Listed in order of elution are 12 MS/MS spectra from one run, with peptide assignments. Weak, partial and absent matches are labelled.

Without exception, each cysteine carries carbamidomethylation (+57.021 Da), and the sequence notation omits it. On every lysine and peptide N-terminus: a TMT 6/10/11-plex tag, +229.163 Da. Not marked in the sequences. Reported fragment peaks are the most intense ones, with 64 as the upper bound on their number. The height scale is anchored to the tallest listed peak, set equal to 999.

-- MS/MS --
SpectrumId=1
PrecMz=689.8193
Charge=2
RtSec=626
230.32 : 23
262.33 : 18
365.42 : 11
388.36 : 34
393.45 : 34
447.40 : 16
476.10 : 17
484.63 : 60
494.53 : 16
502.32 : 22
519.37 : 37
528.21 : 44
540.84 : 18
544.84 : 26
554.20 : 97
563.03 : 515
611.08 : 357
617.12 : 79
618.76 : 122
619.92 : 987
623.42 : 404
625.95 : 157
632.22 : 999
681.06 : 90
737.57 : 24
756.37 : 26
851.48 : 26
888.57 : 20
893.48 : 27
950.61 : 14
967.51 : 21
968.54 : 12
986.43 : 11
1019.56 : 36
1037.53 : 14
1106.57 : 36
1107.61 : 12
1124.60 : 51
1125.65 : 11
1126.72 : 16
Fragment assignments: 388.36 (y4-H3PO4); 393.45 (b1); 519.37 (b7^2); 554.20 (b8-H3PO4^2); 623.42 (b3); 681.06 (parent-H2O^2); 737.57 (b4); 756.37 (y6); 888.57 (y8-H3PO4); 893.48 (b5); 950.61 (b6); 1019.56 (b7-H2O); 1106.57 (b8-H3PO4); 1107.61 (b8-H3PO4+i)
Potential peptides:
  YTENRGSS(+79.97)R - likely, 80%
  YTENRGS(+79.97)SR - long shot, 15%
Precursor neutral mass: 1377.624 Da

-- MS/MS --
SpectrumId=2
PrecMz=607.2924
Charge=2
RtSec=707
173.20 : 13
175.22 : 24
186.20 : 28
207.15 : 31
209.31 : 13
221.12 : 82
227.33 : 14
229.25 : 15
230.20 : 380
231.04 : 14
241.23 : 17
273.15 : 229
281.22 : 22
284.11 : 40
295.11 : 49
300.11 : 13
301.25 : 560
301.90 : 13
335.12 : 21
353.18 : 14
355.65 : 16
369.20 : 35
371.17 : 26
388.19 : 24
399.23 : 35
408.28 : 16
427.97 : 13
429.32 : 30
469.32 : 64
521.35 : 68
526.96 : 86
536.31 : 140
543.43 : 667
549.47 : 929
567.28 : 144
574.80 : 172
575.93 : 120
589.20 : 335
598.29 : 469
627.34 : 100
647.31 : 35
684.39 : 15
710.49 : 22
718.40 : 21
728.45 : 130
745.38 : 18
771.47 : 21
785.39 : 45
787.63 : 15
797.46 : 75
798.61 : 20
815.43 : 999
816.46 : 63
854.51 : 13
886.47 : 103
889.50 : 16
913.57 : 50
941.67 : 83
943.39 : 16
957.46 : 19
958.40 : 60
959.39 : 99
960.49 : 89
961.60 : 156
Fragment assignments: 175.22 (y1); 273.15 (a1); 301.25 (b1); 388.19 (y4-H3PO4); 469.32 (b3); 598.29 (parent-H2O^2); 627.34 (b5); 647.31 (y7-H3PO4); 710.49 (b6-H2O); 718.40 (y8-H3PO4); 728.45 (b6); 797.46 (b7-H3PO4); 798.61 (b7-H3PO4+i); 815.43 (y9-H3PO4); 854.51 (b8-H3PO4); 941.67 (b9-H3PO4)
Potential peptides:
  APASATS(+79.97)GSR - very likely, 85%
  APASATSGS(+79.97)R - long shot, 10%
Theoretical neutral mass: 1212.5703 Da
Precursor neutral mass: 1212.570 Da

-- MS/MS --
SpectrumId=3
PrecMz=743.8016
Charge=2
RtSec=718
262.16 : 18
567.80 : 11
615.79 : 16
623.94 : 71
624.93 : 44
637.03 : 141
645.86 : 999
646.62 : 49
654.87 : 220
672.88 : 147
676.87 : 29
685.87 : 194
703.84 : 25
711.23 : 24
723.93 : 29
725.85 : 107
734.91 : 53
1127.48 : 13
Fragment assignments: 262.16 (y2); 734.91 (parent-H2O^2); 1127.48 (b8-H3PO4)
Potential peptides:
  MGS(+79.97)RS(+79.97)TSESR - long shot, 15%
  MGS(+79.97)RSTS(+79.97)ESR - long shot, 15%
  MGSRS(+79.97)TS(+79.97)ESR - long shot, 10%
  MGS(+79.97)RST(+79.97)SESR - long shot, 5%
Precursor neutral mass: 1485.589 Da

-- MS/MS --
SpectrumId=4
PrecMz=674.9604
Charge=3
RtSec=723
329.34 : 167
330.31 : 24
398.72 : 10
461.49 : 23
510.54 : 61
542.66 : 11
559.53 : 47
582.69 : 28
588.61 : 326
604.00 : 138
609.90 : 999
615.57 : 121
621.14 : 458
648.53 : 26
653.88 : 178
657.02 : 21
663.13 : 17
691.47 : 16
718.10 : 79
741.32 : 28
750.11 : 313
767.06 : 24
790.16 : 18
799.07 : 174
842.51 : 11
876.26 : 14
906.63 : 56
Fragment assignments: 329.34 (y3); 510.54 (y10-H3PO4^2); 559.53 (y10^2); 691.47 (b4); 799.07 (b13-H3PO4^2); 906.63 (b6)
Potential peptides:
  M(+15.99)VSQSQPGS(+79.97)RSGS(+79.97)PGR - toss-up, 60%
  M(+15.99)VSQSQPGSRS(+79.97)GS(+79.97)PGR - long shot, 20%
  M(+15.99)VSQSQPGS(+79.97)RS(+79.97)GSPGR - long shot, 5%
Precursor neutral mass: 2021.859 Da

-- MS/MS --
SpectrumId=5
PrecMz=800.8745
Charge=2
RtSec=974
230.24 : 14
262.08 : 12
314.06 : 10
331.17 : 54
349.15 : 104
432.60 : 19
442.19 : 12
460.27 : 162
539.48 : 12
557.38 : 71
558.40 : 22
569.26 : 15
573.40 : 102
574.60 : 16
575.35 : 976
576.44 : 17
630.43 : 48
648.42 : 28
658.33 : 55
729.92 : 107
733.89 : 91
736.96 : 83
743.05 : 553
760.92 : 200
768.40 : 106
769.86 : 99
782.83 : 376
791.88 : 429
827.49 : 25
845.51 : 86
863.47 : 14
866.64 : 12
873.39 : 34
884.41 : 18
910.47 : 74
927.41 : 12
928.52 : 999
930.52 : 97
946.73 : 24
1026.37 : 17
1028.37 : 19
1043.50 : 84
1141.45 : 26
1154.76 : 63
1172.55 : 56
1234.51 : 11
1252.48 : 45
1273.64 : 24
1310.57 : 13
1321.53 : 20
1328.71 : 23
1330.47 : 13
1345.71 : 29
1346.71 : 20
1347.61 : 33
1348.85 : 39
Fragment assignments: 349.15 (y3); 460.27 (b2); 557.38 (y5-H2O); 558.40 (y5-H2O+i); 573.40 (b3); 574.60 (b3+i); 575.35 (y5); 576.44 (y5+i); 630.43 (b4); 658.33 (y6-H3PO4); 791.88 (parent-H2O^2); 827.49 (b6-H2O); 845.51 (b6); 873.39 (y8-H3PO4); 928.52 (b7-H3PO4); 930.52 (y9-H3PO4); 1043.50 (y10-H3PO4); 1141.45 (y10); 1154.76 (b9-H3PO4); 1172.55 (y11-H3PO4); 1321.53 (b10-H2O); 1328.71 (b11-H3PO4)
Potential peptides:
  TELGSQT(+79.97)PESSR - very likely, 95%
Theoretical neutral mass: 1599.7344 Da
Precursor neutral mass: 1599.734 Da

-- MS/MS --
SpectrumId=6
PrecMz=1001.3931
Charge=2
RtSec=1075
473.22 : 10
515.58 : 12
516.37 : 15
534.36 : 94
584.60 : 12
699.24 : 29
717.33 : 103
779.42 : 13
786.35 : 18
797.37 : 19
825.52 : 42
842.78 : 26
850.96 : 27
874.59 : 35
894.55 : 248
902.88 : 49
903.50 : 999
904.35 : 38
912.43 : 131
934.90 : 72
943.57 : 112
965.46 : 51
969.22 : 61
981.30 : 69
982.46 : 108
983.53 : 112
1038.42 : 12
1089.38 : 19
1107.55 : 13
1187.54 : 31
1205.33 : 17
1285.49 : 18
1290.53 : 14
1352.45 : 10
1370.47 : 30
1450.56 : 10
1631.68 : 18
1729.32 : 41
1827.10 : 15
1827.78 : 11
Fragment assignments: 534.36 (y4); 699.24 (b4-H3PO4); 797.37 (b4); 981.30 (y9); 1107.55 (y11-H3PO4); 1187.54 (y11-H2O); 1370.47 (b11-H3PO4); 1450.56 (b11-H2O); 1827.78 (b14)
Potential peptides:
  ERS(+79.97)DS(+79.97)GGSSSEPFDR - long shot, 35%
  ERS(+79.97)DSGGSS(+79.97)SEPFDR - long shot, 15%
  ERS(+79.97)DSGGS(+79.97)SSEPFDR - long shot, 15%
  ERS(+79.97)DSGGSSS(+79.97)EPFDR - long shot, 10%
Precursor neutral mass: 2000.772 Da

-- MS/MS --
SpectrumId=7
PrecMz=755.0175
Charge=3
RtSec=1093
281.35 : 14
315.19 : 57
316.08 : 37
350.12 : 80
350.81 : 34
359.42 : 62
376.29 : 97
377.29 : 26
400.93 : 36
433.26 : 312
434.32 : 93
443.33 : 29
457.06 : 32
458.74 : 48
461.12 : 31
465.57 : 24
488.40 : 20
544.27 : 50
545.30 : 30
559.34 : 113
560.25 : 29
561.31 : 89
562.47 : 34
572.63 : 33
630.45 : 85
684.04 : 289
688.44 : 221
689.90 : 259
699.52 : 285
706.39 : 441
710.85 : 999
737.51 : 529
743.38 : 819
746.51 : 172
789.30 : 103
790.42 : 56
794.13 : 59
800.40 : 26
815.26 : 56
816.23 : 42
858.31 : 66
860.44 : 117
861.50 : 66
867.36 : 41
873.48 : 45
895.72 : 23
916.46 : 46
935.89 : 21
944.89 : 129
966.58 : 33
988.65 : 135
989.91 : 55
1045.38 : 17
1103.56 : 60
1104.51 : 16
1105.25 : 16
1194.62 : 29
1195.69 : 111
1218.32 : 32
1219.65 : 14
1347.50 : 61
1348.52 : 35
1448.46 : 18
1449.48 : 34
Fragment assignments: 376.29 (y1); 377.29 (y1+i); 433.26 (y2); 434.32 (y2+i); 458.74 (y6^2); 559.34 (b3); 560.25 (b3+i); 561.31 (y3); 562.47 (y3+i); 630.45 (y4-H3PO4); 688.44 (b4); 737.51 (y11^2); 789.30 (b5); 790.42 (b5+i); 815.26 (y5); 860.44 (b6); 861.50 (b6+i); 895.72 (b15-H3PO4^2); 916.46 (y6); 988.65 (b7); 1045.38 (y7); 1103.56 (b8); 1104.51 (b8+i); 1347.50 (b10); 1348.52 (b10+i)
Potential peptides:
  ETVETAQDDETSS(+79.97)QGK - toss-up, 60%
  ETVETAQDDETS(+79.97)SQGK - long shot, 35%
Precursor neutral mass: 2262.031 Da

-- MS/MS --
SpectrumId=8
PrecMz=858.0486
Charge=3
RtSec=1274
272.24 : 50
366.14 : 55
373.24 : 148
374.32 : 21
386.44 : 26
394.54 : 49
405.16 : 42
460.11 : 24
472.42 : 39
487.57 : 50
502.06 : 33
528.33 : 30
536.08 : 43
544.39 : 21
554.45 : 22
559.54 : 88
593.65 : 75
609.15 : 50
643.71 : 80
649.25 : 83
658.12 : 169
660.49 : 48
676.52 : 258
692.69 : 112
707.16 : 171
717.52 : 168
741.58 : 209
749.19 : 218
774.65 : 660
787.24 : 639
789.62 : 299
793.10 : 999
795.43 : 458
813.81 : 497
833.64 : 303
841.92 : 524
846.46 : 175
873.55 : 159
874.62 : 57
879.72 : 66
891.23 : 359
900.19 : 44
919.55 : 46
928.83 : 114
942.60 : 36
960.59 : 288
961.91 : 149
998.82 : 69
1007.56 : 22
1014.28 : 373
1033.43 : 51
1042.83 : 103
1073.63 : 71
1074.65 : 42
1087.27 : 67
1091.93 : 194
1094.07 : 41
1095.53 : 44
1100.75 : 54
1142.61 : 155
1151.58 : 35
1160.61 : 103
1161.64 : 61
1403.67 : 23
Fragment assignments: 272.24 (y2); 373.24 (y3); 374.32 (y3+i); 386.44 (b1); 472.42 (y4); 487.57 (b2); 559.54 (y5); 593.65 (b8-H3PO4^2); 658.12 (b9-H3PO4^2); 660.49 (y6); 707.16 (b9^2); 717.52 (y7); 741.58 (b4 or b10-H2O^2); 774.65 (y8); 873.55 (y9); 874.62 (y9+i); 879.72 (b14-H3PO4^2); 891.23 (b13-H2O^2); 900.19 (b13^2); 919.55 (b14-H2O^2); 928.83 (b14^2); 942.60 (y10-H2O); 960.59 (y10); 1007.56 (b16^2); 1073.63 (y11); 1074.65 (y11+i); 1091.93 (b18-H2O^2 or b18-NH3^2); 1094.07 (y20^2); 1100.75 (b18^2); 1160.61 (y12); 1161.64 (y12+i); 1403.67 (y14)
Potential peptides:
  RTSS(+79.97)TCS(+79.97)NESLSVGGTSVTPR - long shot, 35%
  RTS(+79.97)STCS(+79.97)NESLSVGGTSVTPR - long shot, 30%
  RTS(+79.97)S(+79.97)TCSNESLSVGGTSVTPR - long shot, 10%
  RT(+79.97)SSTCS(+79.97)NESLSVGGTSVTPR - long shot, 5%
Precursor neutral mass: 2571.124 Da

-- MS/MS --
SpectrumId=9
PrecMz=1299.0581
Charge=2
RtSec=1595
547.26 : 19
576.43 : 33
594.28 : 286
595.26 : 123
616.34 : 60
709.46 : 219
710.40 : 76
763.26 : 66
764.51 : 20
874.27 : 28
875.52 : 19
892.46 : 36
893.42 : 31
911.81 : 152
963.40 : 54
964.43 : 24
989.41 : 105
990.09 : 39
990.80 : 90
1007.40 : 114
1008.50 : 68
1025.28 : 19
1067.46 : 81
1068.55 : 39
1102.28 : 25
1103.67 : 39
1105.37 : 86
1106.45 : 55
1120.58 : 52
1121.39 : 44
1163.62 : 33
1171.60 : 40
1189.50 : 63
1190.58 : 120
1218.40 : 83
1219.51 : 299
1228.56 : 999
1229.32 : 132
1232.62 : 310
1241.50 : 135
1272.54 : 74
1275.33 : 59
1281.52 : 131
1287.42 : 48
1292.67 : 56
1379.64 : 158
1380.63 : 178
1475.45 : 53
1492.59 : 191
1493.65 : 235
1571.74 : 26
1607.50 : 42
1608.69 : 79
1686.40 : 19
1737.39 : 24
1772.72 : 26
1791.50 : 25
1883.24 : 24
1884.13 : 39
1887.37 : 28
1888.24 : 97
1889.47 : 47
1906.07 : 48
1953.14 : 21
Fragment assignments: 547.26 (b3); 594.28 (y6); 595.26 (y6+i); 616.34 (b4-H3PO4); 709.46 (y7); 710.40 (y7+i); 763.26 (b5-H3PO4); 892.46 (b6-H3PO4); 1007.40 (b7-H3PO4); 1008.50 (b7-H3PO4+i); 1067.46 (y11); 1068.55 (y11+i); 1105.37 (b7); 1106.45 (b7+i); 1120.58 (b8-H3PO4); 1121.39 (b8-H3PO4+i); 1190.58 (a8); 1218.40 (b8); 1287.42 (b9-H2O); 1292.67 (y13); 1379.64 (y14); 1492.59 (y15); 1906.07 (b16-H3PO4)
Potential peptides:
  DTTS(+79.97)FEDISPQGVSDDSSTGSR - very likely, 90%
Theoretical neutral mass: 2596.1017 Da
Precursor neutral mass: 2596.102 Da

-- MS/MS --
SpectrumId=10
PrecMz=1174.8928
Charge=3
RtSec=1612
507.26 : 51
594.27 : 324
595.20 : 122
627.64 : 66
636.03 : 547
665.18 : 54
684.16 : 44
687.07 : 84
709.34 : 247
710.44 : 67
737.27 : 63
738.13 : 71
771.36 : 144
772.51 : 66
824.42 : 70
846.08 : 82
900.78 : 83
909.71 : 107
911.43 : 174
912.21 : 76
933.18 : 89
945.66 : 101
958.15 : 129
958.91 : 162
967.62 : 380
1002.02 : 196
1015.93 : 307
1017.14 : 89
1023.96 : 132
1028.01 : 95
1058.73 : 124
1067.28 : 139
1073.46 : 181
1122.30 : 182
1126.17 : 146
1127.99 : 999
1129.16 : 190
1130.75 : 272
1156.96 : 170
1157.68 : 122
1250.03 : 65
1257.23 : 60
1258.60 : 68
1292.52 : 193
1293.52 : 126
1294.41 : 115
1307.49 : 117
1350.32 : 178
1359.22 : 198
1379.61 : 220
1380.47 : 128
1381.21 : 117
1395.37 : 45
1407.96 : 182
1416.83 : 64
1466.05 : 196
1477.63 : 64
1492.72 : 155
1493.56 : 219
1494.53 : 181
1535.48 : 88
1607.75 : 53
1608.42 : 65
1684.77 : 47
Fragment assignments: 507.26 (y5); 594.27 (y6); 595.20 (y6+i); 636.03 (b7^2); 709.34 (y7); 710.44 (y7+i); 771.36 (b10-H3PO4^2); 824.42 (y8); 909.71 (b12-H3PO4^2); 911.43 (y9); 1015.93 (b13^2); 1257.23 (b18^2); 1292.52 (y13); 1293.52 (y13+i); 1350.32 (b20^2); 1379.61 (y14); 1380.47 (y14+i); 1407.96 (b21^2); 1492.72 (y15); 1607.75 (y16)
Potential peptides:
  QLVNNKDTTS(+79.97)FEDISPQGVSDDSSTGSR - likely, 70%
  QLVNNKDTT(+79.97)SFEDISPQGVSDDSSTGSR - long shot, 15%
  QLVNNKDT(+79.97)TSFEDISPQGVSDDSSTGSR - long shot, 10%
Precursor neutral mass: 3521.657 Da

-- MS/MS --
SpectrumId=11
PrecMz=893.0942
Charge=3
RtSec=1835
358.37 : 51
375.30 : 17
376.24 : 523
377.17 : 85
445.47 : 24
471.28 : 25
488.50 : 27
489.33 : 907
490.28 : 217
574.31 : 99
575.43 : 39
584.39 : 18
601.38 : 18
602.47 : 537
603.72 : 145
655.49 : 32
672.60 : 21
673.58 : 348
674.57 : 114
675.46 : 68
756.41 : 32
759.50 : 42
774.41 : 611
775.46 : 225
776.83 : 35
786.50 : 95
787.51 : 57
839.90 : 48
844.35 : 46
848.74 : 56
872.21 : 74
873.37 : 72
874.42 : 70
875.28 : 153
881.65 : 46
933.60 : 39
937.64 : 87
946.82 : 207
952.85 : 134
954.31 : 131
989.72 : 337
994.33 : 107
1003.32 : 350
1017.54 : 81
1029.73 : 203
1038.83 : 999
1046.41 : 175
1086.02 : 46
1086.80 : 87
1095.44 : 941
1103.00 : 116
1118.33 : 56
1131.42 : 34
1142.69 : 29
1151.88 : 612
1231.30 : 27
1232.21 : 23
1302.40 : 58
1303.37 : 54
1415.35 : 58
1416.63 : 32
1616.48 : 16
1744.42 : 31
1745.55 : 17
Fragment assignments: 376.24 (y1); 377.17 (y1+i); 471.28 (y2-H2O); 489.33 (y2); 490.28 (y2+i); 574.31 (b3); 575.43 (b3+i); 584.39 (y3-H2O); 602.47 (y3); 655.49 (y4-H2O); 673.58 (y4); 674.57 (y4+i); 756.41 (b5-H2O); 759.50 (b12-H3PO4^2); 774.41 (b5); 775.46 (b5+i); 786.50 (y5); 787.51 (y5+i); 933.60 (y6); 937.64 (b14-H2O^2); 946.82 (b14^2); 952.85 (y14^2 or y15-H3PO4^2); 954.31 (b15-H3PO4^2); 989.72 (b16-H3PO4^2); 994.33 (b15-H2O^2 or b15-NH3^2); 1003.32 (b15^2); 1017.54 (b7); 1029.73 (b16-H2O^2); 1038.83 (b16^2); 1046.41 (b17-H3PO4^2); 1086.02 (b17-H2O^2); 1095.44 (b17^2); 1103.00 (b18-H3PO4^2); 1131.42 (b8); 1142.69 (b18-H2O^2); 1151.88 (b18^2)
Potential peptides:
  QSETVDQNSDS(+79.97)DEM(+15.99)LAILK - likely, 65%
  QSETVDQNS(+79.97)DSDEM(+15.99)LAILK - long shot, 35%
Precursor neutral mass: 2676.261 Da

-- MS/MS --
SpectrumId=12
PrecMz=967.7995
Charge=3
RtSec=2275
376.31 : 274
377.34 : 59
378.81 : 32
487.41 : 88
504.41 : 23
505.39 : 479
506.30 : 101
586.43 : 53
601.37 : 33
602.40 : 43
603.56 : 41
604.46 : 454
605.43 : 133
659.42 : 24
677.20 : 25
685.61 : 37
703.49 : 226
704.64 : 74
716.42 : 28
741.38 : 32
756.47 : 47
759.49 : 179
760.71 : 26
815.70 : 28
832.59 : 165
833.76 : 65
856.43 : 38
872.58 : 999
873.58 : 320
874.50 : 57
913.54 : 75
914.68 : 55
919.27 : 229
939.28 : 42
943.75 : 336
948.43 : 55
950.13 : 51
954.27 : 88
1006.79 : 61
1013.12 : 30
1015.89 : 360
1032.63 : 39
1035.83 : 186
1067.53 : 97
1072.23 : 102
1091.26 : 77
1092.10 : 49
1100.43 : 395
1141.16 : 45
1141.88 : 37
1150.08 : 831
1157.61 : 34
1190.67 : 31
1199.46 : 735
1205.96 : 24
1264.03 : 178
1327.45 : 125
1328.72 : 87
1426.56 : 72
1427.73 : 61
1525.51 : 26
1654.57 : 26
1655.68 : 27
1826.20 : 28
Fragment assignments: 376.31 (y1); 377.34 (y1+i); 487.41 (b2 or y2-H2O); 505.39 (y2); 506.30 (y2+i); 586.43 (y3-H2O); 601.37 (b3); 604.46 (y3); 605.43 (y3+i); 685.61 (y4-H2O); 703.49 (y4); 704.64 (y4+i); 716.42 (y10-H2O^2); 741.38 (b5-H2O); 759.49 (b5); 832.59 (y5); 833.76 (y5+i); 872.58 (b6); 873.58 (b6+i); 913.54 (b14^2); 1015.89 (y15^2); 1035.83 (b16^2); 1072.23 (y16^2); 1100.43 (b17^2 or b18-H3PO4^2); 1157.61 (b9); 1199.46 (b19^2); 1264.03 (b20^2)
Potential peptides:
  EQNSALPTSS(+79.97)QDEELMEVVEK - likely, 80%
  EQNSALPTS(+79.97)SQDEELMEVVEK - long shot, 15%
Precursor neutral mass: 2900.377 Da

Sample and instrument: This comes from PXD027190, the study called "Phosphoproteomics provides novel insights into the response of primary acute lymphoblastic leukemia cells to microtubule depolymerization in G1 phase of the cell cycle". The sample originates from Homo sapiens. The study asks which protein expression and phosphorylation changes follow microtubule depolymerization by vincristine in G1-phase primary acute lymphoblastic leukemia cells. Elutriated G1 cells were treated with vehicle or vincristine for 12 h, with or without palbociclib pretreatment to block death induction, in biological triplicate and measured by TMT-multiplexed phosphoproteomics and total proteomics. Sample details: strain: ALL-5 primary acute lymphoblastic leukemia cells; material: cells (G1 phase, elutriated); health: acute lymphoblastic leukemia; medium: Iscove's Modified Dulbecco's Medium with supplements; extract: phosphopeptide enriched (TiO2 and Fe-NTA). Peptides were produced with trypsin as the protease. Instrument = Orbitrap Fusion Lumos. Fragment masses are of low resolution, good to about 0.5 m/z.